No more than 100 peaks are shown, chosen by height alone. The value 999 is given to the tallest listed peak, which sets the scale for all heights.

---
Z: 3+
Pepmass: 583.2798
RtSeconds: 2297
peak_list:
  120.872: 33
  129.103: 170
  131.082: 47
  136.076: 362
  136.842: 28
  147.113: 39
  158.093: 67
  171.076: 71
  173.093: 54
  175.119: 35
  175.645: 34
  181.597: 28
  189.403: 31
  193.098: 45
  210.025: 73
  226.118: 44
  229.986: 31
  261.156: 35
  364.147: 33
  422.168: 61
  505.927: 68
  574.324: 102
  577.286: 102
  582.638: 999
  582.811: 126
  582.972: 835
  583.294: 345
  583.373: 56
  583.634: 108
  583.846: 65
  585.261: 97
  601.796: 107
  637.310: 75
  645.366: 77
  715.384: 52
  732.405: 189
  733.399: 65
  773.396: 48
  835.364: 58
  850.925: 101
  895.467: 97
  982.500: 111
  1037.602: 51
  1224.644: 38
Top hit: QSGTTAGYSYSAANKNK, probability 99%
Modifications: none
Theoretical neutral mass: 1746.8173 Da
Mass error: +0.2 ppm
Observed mass: 1746.818 Da
Fragment ions: 129.103 is y1-H2O | 131.082 is y2^2 | 136.076 is immonium Y | 147.113 is y1 | 173.093 is int. TA | 261.156 is y2 | 574.324 is y5 | 577.286 is prec-H2O^3 | 585.261 is b7-H2O | 601.796 is y11^2 | 637.310 is y12^2 | 645.366 is y6 | 715.384 is y7-NH3 | 732.405 is y7 | 835.364 is b9-H2O | 895.467 is y8 | 982.500 is y9

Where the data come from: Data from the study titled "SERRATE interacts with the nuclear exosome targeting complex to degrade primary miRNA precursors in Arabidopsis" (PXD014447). Species: Arabidopsis thaliana. Digested with trypsin. Note that the instrument was Q Exactive.